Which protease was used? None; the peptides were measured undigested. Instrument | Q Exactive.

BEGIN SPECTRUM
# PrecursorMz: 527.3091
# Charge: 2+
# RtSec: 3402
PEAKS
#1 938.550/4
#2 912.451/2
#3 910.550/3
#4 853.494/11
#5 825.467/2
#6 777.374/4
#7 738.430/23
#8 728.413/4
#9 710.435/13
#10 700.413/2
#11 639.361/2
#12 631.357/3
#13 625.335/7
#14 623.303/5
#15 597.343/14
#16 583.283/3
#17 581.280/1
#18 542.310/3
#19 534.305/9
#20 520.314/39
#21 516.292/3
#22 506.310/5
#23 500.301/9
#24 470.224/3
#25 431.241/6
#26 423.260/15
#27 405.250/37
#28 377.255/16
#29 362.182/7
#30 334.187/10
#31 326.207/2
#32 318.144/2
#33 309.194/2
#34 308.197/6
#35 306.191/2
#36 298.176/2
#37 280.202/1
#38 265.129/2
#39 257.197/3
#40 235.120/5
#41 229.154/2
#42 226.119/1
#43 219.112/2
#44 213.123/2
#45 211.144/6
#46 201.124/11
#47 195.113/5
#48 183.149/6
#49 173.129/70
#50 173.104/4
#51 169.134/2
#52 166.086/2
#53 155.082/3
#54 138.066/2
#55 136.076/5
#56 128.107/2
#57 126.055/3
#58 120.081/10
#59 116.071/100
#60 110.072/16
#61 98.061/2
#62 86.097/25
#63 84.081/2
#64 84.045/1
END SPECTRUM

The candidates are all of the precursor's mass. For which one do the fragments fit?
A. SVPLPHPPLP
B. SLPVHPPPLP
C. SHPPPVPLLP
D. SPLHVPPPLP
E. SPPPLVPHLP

Best fit: B

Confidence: almost certain, 99%
Ions assigned:
| m/z | ion |
|---|---|
| 116.07 | y1 +P |
| 229.15 | y2 +L |
| 326.21 | y3 +P |
| 423.26 | y4 +P |
| 520.31 | y5 +P |
| 853.49 | y8 +PVH |
| 201.12 | b2 +SL |
| 298.18 | b3 +P |
| 534.31 | b5 +VH |
| 631.36 | b6 +P |
| 728.41 | b7 +P |
| 825.47 | b8 +P |
| 938.55 | b9 +L |
| 98.06 | y1-H2O |
| 211.14 | y2-H2O |
| 308.20 | y3-H2O |
| 405.25 | y4-H2O |
| 516.29 | b5-H2O |
| 173.13 | a2 |
| 506.31 | a5 |
| 700.41 | a7 |
| 910.55 | a9 |
| 195.11 | int(PP) |
| 235.12 | int(HP) |
| 334.19 | int(PVH) |
| 431.24 | int(PVHP) |
| 86.10 | L/I immonium |
| 110.07 | H immonium |